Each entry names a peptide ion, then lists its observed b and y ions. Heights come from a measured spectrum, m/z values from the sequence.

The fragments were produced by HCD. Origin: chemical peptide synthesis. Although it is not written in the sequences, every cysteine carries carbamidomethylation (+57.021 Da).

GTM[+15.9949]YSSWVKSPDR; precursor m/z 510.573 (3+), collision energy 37
159.076;0.18 b2
175.119;0.52 y1
194.103;0.03 y3++
237.619;0.02 y4++
290.146;0.03 y2
301.666;0.07 y5++
306.112;0.04 b3
351.201;0.03 y6++
387.199;0.42 y3
444.240;0.11 y7++
474.231;1.00 y4
487.756;0.16 y8++
531.272;0.24 y9++
602.326;0.99 y5
612.804;0.20 y10++
686.322;0.04 y11++
701.394;0.46 y6
887.473;0.14 y7
974.505;0.14 y8
1061.537;0.15 y9
1224.601;0.02 y10

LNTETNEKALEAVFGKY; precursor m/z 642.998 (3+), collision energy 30
182.081;0.25 y1
228.134;0.29 b2
307.171;0.03 y5++
310.176;0.25 y2
329.182;0.24 b3
367.198;0.43 y3
458.225;0.04 b4
501.249;0.03 b9++
514.266;0.61 y4
563.319;0.05 y10++
613.334;0.23 y5
622.312;0.06 b11++
657.830;0.03 b12++
673.315;0.04 b6
684.372;0.31 y6
684.862;0.12 y12++
735.385;0.48 y13++
799.907;0.44 y14++
802.358;0.03 b7
813.414;0.29 y7
850.430;1.00 y15++
873.457;0.02 b16++
926.498;0.13 y8
997.535;0.14 y9
1001.490;0.15 b9
1114.574;0.04 b10
1125.630;0.04 y10
1469.763;0.02 y13

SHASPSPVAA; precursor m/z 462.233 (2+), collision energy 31
161.092;0.48 y2
225.098;0.21 b2
284.130;0.05 b6++
296.135;0.19 b3
332.656;0.26 b7++
357.213;0.04 y4
383.167;0.31 b4
480.220;0.04 b5
567.252;1.00 b6
763.373;0.33 b8

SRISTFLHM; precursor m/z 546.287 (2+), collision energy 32
150.058;0.03 y1
244.140;0.01 b2
287.117;0.44 y2
400.201;0.03 y3
471.761;0.15 b8++
545.304;0.05 b5
692.373;0.33 b6
735.349;0.02 y6
805.457;1.00 b7
848.433;0.02 y7
942.516;0.02 b8

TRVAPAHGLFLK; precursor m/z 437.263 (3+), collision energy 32
147.113;0.16 y1
258.156;0.02 b2
260.197;0.07 y2
263.161;0.03 b5++
357.224;0.03 b3
357.719;0.08 y6++
367.209;0.23 b7++
395.720;1.00 b8++
407.265;0.04 y3
428.262;0.20 b4
441.763;0.02 y8++
452.262;0.38 b9++
520.349;0.02 y4
525.314;0.01 b5
525.796;0.09 b10++
577.371;0.13 y5
596.352;0.39 b6
714.430;0.04 y6
733.410;0.02 b7
785.467;0.01 y7
790.432;0.02 b8

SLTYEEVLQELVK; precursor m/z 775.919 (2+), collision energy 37
147.113;0.30 y1
201.123;1.00 b2
246.181;0.24 y2
302.171;0.45 b3
359.265;0.25 y3
465.234;0.01 b4
488.308;0.37 y4
594.277;0.05 b5
616.366;0.31 y5
723.320;0.02 b6
729.451;0.45 y6
822.388;0.01 b7
828.519;0.24 y7
957.562;0.30 y8
1086.604;0.33 y9
1249.667;0.12 y10
1350.715;0.08 y11

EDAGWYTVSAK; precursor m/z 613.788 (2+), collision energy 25
147.113;0.04 y1
218.150;0.05 y2
245.077;0.19 b2
305.182;0.22 y3
316.114;0.06 b3
373.135;0.04 b4
404.250;0.10 y4
427.724;0.07 y7++
456.235;0.02 y8++
491.753;0.04 y9++
505.298;0.38 y5
559.215;0.05 b5
668.361;1.00 y6
854.441;0.18 y7
911.462;0.25 y8
982.499;0.15 y9
1097.526;0.02 y10

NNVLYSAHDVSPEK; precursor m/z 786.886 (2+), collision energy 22
147.113;0.08 y1
229.093;0.58 b2
328.162;1.00 b3
373.208;0.35 y3
441.246;0.40 b4
460.240;0.30 y4
559.309;0.20 y5
566.767;0.02 y10++
604.309;0.14 b5
623.309;0.13 y11++
672.843;0.26 y12++
674.336;0.14 y6
691.341;0.04 b6
713.833;0.01 b13++
729.865;0.08 y13++
762.378;0.02 b7
811.394;0.22 y7
882.432;0.21 y8
899.437;0.07 b8
969.464;0.52 y9
1014.464;0.14 b9
1113.532;0.18 b10
1132.527;0.75 y10
1200.564;0.22 b11
1245.611;0.67 y11
1344.679;0.09 y12
1426.660;0.09 b13

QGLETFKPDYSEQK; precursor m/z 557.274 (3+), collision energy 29
147.113;0.10 y1
186.087;0.08 b2
275.171;0.12 y2
299.171;0.06 b3
404.214;0.02 y3
433.698;0.36 y7++
491.246;0.11 y4
497.746;0.20 y8++
571.280;0.11 y9++
621.804;0.42 y10++
654.309;0.20 y5
686.325;0.29 y11++
742.867;0.10 y12++
769.336;0.13 y6
771.378;0.17 y13++
866.389;1.00 y7
994.484;0.07 y8

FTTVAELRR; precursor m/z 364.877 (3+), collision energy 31
175.119;0.25 y1
222.656;0.14 y3++
249.123;0.05 b2
287.177;0.01 y4++
322.696;0.16 y5++
331.220;0.01 y2
372.230;0.27 y6++
422.754;1.00 y7++
444.304;0.07 y3
473.277;0.84 y8++
573.347;0.03 y4
644.384;0.13 y5
743.452;0.03 y6

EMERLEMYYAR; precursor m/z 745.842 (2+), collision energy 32
175.119;1.00 y1
409.219;0.22 y3
551.279;0.78 y8++
572.283;0.22 y4
659.318;0.67 b5
681.321;0.67 y10++
703.323;0.67 y5
788.361;0.33 b6
832.366;0.56 y6
919.401;0.22 b7
945.450;0.67 y7
1082.464;0.33 b8
1245.528;0.22 b9
1316.565;0.22 b10